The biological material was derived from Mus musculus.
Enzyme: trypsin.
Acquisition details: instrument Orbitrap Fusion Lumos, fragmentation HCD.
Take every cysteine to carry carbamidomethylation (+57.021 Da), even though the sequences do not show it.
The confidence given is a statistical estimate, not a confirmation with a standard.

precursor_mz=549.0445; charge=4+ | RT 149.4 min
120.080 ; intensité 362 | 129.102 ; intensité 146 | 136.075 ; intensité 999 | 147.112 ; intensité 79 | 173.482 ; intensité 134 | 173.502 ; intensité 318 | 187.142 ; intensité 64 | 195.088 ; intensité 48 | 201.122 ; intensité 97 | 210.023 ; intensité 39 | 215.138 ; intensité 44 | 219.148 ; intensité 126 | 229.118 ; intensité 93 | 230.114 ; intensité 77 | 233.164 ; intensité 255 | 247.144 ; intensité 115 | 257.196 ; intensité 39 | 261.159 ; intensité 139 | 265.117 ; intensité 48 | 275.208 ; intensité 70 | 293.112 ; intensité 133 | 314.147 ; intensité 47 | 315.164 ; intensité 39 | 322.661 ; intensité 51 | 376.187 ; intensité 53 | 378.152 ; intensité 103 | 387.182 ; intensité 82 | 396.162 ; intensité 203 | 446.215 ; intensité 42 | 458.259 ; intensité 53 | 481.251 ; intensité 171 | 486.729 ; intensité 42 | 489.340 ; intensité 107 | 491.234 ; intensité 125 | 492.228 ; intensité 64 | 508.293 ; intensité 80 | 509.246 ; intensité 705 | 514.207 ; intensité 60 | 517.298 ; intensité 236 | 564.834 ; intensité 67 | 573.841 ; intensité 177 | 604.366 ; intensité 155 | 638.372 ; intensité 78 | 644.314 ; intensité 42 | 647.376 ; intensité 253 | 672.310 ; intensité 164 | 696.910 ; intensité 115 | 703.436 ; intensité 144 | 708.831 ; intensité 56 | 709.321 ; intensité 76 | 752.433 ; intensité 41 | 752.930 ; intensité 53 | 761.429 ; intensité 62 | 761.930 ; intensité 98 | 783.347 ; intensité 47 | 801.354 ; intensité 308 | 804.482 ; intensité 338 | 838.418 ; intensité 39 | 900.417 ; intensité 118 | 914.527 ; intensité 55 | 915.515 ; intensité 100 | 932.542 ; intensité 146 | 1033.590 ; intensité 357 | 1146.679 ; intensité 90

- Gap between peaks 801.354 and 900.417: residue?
  The step is 99.063; valine (V) has residue mass 99.068 and matches it.

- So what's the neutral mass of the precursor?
  The m/z less the proton mass (1.00728), all multiplied by 4, is 2192.149 Da.

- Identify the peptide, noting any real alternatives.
  GHSNIYEVFLTQTVDTLKK (confident)

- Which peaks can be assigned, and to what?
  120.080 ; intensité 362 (imm F) | 129.102 ; intensité 146 (y1-H2O) | 136.075 ; intensité 999 (imm Y) | 147.112 ; intensité 79 (y1) | 173.482 ; intensité 134 (?) | 173.502 ; intensité 318 (?) | 187.142 ; intensité 64 (int. LT-CO) | 195.088 ; intensité 48 (b2) | 201.122 ; intensité 97 (int. TV) | 210.023 ; intensité 39 (?) | 215.138 ; intensité 44 (int. LT) | 219.148 ; intensité 126 (int. VF-CO) | 229.118 ; intensité 93 (int. EV) | 230.114 ; intensité 77 (int. TQ) | 233.164 ; intensité 255 (int. FL-CO) | 247.144 ; intensité 115 (int. VF) | 257.196 ; intensité 39 (y2-H2O) | 261.159 ; intensité 139 (int. FL) | 265.117 ; intensité 48 (int. YE-CO) | 275.208 ; intensité 70 (y2) | 293.112 ; intensité 133 (int. YE) | 314.147 ; intensité 47 (?) | 315.164 ; intensité 39 (int. SNI) | 322.661 ; intensité 51 (?) | 376.187 ; intensité 53 (int. EVF) | 378.152 ; intensité 103 (b4-H2O) | 387.182 ; intensité 82 (?) | 396.162 ; intensité 203 (b4) | 446.215 ; intensité 42 (?) | 458.259 ; intensité 53 (y8-NH3²⁺) | 481.251 ; intensité 171 (a5) | 486.729 ; intensité 42 (?) | 489.340 ; intensité 107 (y4) | 491.234 ; intensité 125 (b5-H2O) | 492.228 ; intensité 64 (?) | 508.293 ; intensité 80 (y9-H2O²⁺) | 509.246 ; intensité 705 (b5) | 514.207 ; intensité 60 (?) | 517.298 ; intensité 236 (y9²⁺) | 564.834 ; intensité 67 (y10-H2O²⁺) | 573.841 ; intensité 177 (y10²⁺) | 604.366 ; intensité 155 (y5) | 638.372 ; intensité 78 (y11-H2O²⁺) | 644.314 ; intensité 42 (a6) | 647.376 ; intensité 253 (y11²⁺) | 672.310 ; intensité 164 (b6) | 696.910 ; intensité 115 (y12²⁺) | 703.436 ; intensité 144 (y6) | 708.831 ; intensité 56 (?) | 709.321 ; intensité 76 (?) | 752.433 ; intensité 41 (?) | 752.930 ; intensité 53 (?) | 761.429 ; intensité 62 (y13²⁺) | 761.930 ; intensité 98 (y13²⁺ iso1) | 783.347 ; intensité 47 (b7-H2O) | 801.354 ; intensité 308 (b7) | 804.482 ; intensité 338 (y7) | 838.418 ; intensité 39 (?) | 900.417 ; intensité 118 (b8) | 914.527 ; intensité 55 (y8-H2O) | 915.515 ; intensité 100 (y8-NH3) | 932.542 ; intensité 146 (y8) | 1033.590 ; intensité 357 (y9) | 1146.679 ; intensité 90 (y10)

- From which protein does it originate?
  Ubiquitin-like protein ISG15 (Isg15, Q64339), residues 89 to 107.